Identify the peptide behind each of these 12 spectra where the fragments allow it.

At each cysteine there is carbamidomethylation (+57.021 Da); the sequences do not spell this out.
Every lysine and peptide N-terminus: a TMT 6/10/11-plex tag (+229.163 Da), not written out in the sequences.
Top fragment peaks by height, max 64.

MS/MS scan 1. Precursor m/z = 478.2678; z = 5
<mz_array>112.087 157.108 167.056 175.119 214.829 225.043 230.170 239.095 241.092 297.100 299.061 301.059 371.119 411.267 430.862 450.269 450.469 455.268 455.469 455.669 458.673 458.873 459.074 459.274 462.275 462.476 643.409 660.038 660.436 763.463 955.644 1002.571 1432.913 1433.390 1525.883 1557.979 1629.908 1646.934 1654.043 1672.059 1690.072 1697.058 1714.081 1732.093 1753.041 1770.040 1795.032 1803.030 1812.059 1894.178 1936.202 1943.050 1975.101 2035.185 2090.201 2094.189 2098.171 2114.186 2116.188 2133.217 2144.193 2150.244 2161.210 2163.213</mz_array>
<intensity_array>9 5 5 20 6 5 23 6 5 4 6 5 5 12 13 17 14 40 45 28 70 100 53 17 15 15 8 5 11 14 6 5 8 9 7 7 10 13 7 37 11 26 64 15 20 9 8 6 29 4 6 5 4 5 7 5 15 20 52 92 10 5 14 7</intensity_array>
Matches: no confident match
Observed mass: 2386.303 Da

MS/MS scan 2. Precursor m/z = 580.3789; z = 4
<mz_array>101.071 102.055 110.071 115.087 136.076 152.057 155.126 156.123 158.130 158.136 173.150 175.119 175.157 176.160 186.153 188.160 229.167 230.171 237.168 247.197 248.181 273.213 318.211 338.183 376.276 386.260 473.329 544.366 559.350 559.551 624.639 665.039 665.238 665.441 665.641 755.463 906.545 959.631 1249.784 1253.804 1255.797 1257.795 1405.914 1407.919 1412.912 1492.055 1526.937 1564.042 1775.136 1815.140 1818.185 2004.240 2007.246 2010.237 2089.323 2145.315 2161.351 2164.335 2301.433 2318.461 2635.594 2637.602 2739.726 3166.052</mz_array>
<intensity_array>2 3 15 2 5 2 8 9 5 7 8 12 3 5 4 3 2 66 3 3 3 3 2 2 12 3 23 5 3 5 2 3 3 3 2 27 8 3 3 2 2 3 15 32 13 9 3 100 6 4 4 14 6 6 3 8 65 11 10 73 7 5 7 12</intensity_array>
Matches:
1. KFEKNLTLLAPK (30%)
2. something unlisted (70%)
Observed mass: 2317.486 Da
Fragment matches: 102.055: E immonium, 230.171: cleaved tag, 237.168: y2++, 376.276: y1, 473.329: y2, 544.366: y3, 1775.136: b9

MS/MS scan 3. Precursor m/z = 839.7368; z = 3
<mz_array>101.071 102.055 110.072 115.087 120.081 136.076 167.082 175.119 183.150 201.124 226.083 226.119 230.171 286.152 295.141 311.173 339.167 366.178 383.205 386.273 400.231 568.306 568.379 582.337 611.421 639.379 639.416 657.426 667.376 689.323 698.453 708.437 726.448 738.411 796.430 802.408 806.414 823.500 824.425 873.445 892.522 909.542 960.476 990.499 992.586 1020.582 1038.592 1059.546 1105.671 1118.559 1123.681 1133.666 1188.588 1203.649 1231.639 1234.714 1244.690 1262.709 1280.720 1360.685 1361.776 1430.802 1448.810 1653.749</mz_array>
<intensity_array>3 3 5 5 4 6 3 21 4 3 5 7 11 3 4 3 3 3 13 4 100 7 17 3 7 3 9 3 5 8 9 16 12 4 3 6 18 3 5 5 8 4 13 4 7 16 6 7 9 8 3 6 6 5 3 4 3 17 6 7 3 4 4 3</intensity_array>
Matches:
1. RLSAS(+79.97)PS(+79.97)QIEVSALSSDPQR (70%)
2. RLS(+79.97)ASPS(+79.97)QIEVSALSSDPQR (25%)
Observed mass: 2516.189 Da
Fragment matches for the leading candidate: 101.071: Q immonium, 102.055: E immonium, 175.119: y1, 201.124: LS internal, 226.119: PQ internal, 230.171: cleaved tag, 286.152: y2-NH3, 383.205: y3-NH3, 386.273: b1, 400.231: y3, 568.379: b3-H2O, 639.416: b4-H2O, 657.426: b4, 689.323: y6, 726.448: b5-H3PO4, 796.430: a5, 802.408: y7, 806.414: b5-H2O, 823.500: b6-H3PO4, 824.425: b5, 873.445: y8, 960.476: y9, 990.499: b7-H3PO4, 1059.546: y10, 1118.559: b8-H3PO4, 1188.588: y11, 1231.639: b9-H3PO4, 1360.685: b10-H3PO4

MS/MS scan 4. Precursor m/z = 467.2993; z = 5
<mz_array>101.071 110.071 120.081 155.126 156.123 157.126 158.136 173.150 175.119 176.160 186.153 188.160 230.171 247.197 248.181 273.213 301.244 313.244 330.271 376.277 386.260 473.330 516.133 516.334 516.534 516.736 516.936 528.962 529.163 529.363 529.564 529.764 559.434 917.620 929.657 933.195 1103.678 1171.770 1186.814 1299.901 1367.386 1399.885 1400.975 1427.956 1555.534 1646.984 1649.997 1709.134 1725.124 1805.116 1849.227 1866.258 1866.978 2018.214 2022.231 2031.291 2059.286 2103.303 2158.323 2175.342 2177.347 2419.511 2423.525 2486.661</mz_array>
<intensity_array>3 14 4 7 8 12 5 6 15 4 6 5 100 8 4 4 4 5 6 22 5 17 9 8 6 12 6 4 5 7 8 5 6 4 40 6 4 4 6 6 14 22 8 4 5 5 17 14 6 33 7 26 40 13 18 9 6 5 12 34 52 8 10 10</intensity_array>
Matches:
1. VISPKS(+79.97)RPVKPK (20%)
2. VIS(+79.97)PKSRPVKPK (10%)
3. something unlisted (70%)
Observed mass: 2331.460 Da
Fragment matches for the leading candidate: 230.171: cleaved tag, 301.244: a1, 376.277: y1, 473.330: y2, 529.363: b3, 929.657: y4

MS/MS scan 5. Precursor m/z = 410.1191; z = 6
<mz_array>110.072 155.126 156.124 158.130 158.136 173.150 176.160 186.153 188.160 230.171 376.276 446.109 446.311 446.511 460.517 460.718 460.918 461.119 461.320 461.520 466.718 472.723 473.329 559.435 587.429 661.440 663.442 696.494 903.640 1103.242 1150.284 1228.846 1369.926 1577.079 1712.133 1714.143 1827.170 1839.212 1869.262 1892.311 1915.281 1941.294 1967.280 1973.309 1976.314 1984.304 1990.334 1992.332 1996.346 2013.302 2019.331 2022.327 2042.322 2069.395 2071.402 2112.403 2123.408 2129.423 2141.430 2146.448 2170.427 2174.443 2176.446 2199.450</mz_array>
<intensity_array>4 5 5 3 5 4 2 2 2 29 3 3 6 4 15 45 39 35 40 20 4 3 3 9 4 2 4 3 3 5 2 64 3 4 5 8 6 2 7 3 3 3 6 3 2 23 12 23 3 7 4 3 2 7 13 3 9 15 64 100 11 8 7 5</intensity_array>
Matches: unknown
Observed mass: 2454.671 Da

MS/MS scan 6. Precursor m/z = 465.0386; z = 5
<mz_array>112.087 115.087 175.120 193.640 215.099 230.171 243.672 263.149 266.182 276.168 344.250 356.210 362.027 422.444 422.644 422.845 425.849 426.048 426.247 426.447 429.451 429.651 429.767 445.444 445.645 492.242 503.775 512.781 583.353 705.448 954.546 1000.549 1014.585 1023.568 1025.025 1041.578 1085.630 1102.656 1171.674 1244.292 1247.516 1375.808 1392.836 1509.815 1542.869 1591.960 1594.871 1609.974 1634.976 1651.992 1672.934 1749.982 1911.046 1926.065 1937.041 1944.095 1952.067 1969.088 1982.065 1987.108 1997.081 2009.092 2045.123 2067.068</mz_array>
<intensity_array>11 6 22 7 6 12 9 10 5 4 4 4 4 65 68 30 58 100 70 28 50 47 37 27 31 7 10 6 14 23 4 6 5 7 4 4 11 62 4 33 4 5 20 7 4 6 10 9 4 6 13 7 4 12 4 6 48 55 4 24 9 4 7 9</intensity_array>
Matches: unassigned
Observed mass: 2320.157 Da

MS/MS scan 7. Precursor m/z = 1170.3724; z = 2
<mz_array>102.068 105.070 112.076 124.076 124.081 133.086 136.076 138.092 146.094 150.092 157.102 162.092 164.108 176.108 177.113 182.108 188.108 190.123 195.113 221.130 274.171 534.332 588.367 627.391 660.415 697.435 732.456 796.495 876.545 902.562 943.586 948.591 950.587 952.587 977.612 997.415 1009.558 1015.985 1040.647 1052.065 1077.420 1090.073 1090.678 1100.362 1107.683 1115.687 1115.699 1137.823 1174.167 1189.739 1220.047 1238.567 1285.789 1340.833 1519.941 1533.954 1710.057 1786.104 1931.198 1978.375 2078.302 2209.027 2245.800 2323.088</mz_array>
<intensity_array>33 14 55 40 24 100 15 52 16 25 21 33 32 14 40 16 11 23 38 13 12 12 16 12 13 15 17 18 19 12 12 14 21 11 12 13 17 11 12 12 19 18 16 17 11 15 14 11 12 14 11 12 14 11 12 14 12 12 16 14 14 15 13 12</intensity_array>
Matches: not identified
Observed mass: 2338.730 Da

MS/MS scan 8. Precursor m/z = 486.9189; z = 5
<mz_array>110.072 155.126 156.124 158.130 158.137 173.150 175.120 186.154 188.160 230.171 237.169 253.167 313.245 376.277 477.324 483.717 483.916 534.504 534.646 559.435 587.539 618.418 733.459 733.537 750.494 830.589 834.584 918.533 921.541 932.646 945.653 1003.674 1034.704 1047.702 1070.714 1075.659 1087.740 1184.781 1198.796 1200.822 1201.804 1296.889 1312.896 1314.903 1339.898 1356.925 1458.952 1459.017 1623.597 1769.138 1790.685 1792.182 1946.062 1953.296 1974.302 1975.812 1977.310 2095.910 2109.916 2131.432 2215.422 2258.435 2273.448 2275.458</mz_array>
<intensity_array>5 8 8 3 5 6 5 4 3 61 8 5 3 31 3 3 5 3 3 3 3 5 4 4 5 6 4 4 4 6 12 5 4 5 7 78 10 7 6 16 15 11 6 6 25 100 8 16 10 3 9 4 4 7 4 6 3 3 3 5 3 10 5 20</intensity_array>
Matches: no reliable match
Observed mass: 2429.558 Da

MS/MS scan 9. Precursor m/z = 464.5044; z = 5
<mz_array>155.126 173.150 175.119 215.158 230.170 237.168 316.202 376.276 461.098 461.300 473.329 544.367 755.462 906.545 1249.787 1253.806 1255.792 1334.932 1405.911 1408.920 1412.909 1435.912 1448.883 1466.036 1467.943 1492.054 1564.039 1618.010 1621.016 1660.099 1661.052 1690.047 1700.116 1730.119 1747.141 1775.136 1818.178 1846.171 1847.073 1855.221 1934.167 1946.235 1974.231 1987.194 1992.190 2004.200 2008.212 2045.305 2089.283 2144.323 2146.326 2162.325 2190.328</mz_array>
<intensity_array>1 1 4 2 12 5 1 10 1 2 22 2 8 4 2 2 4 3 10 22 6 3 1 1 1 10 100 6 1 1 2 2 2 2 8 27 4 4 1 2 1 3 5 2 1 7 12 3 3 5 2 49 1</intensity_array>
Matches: none found
Observed mass: 2317.486 Da

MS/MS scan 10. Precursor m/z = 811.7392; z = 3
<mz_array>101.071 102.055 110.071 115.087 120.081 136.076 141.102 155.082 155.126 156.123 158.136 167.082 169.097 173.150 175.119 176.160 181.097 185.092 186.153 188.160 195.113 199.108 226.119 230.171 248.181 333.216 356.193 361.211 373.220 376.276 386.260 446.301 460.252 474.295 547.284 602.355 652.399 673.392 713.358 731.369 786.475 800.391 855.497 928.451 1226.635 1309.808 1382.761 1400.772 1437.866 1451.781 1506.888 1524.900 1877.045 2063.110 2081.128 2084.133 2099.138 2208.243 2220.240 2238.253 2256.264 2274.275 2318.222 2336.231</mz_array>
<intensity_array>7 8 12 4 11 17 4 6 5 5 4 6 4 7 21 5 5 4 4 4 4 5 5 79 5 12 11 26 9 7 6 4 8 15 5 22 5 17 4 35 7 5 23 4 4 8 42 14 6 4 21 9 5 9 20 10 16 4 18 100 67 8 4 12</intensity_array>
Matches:
1. MLQAIS(+79.97)PKQS(+79.97)PSSSPTR (98%)
Formula: C92[13C]8H173N25[15N]2O36P2S; Monoisotopic mass: 2432.1942 Da; Observed mass: 2432.196 Da
Fragment matches: 101.071: Q immonium, 175.119: y1, 230.171: cleaved tag, 333.216: a1, 356.193: y3-NH3, 361.211: b1, 373.220: y3, 446.301: a2, 460.252: y4, 474.295: b2, 547.284: y5, 602.355: b3, 673.392: b4, 713.358: y7-H2O, 731.369: y7, 786.475: b5, 800.391: y8-H3PO4, 855.497: b6-H3PO4, 928.451: y9-H3PO4, 1309.808: b8-H3PO4, 1382.761: y11-H3PO4, 1437.866: b9-H3PO4

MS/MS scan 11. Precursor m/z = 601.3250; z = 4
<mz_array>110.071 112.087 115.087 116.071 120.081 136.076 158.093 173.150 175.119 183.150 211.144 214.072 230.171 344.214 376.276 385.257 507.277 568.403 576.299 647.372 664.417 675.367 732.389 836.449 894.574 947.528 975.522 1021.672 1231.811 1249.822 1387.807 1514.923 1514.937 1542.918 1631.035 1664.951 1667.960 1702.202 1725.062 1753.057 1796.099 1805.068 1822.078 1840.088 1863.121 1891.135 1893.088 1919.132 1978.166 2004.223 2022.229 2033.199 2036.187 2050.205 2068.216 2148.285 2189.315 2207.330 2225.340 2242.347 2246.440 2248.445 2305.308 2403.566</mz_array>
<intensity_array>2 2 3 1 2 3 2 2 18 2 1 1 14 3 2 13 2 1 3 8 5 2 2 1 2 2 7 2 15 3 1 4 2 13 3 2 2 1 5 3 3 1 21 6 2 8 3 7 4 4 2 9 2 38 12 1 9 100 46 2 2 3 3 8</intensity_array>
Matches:
1. NYS(+79.97)VGSRPLKPLS(+79.97)PLR (98%)
Formula: C96[13C]8H176N26[15N]2O32P2; Monoisotopic mass: 2401.2690 Da; Observed mass: 2401.271 Da
Fragment matches: 112.087: R-NH3 immonium, 136.076: Y immonium, 158.093: y1-NH3, 175.119: y1, 230.171: cleaved tag, 344.214: b1, 385.257: y3, 507.277: b2, 568.403: PLK internal, 576.299: b3-H3PO4, 664.417: y6-H3PO4, 675.367: b4-H3PO4, 732.389: b5-H3PO4, 975.522: b7-H3PO4, 1021.672: y7-H3PO4, 1231.811: y9-H3PO4, 1542.918: b10-H3PO4, 1631.035: y13-H3PO4, 1753.057: b12-H3PO4

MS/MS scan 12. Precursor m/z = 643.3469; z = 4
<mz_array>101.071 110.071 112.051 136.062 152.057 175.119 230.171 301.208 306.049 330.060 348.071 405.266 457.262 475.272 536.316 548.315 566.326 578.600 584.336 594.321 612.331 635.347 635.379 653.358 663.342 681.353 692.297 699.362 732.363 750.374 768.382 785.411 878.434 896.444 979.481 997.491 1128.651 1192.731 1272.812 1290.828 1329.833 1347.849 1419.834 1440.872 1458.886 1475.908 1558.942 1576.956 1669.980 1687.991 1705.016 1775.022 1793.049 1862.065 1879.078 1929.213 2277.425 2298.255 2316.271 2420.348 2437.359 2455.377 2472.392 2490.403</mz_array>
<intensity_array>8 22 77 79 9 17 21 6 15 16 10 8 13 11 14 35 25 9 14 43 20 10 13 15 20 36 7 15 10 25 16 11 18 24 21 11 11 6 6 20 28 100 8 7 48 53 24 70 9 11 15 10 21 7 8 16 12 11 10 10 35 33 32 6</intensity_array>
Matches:
1. ASSHSS(+79.97)QTQGGGSVTKKR (80%)
2. ASSHSSQT(+79.97)QGGGSVTKKR (10%)
Observed mass: 2569.358 Da
Fragment matches for the leading candidate: 101.071: Q immonium, 110.071: H immonium, 175.119: y1, 230.171: cleaved tag, 301.208: b1, 457.262: b3-H2O, 475.272: b3, 584.336: a4, 594.321: b4-H2O, 612.331: b4, 681.353: b5-H2O, 699.362: b5, 768.382: b6-H3PO4, 896.444: b7-H3PO4, 997.491: b8-H3PO4, 1272.812: y8-H2O, 1290.828: y8, 1329.833: y9-H2O, 1347.849: y9, 1458.886: y10-NH3, 1475.908: y10, 1558.942: y11-H2O, 1576.956: y11, 1687.991: y12-NH3, 1705.016: y12

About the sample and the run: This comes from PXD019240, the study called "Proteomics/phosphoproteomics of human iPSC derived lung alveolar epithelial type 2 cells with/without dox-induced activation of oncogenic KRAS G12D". Sample source (organism): Homo sapiens. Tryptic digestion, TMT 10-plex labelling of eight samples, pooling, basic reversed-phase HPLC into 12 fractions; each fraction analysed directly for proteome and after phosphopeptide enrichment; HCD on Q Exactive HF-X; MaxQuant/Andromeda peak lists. Proteins were digested with trypsin. Spectrometer: Q Exactive HF-X. The peak lists were processed by MaxQuant, which moves fragments of known charge to their 1+ m/z.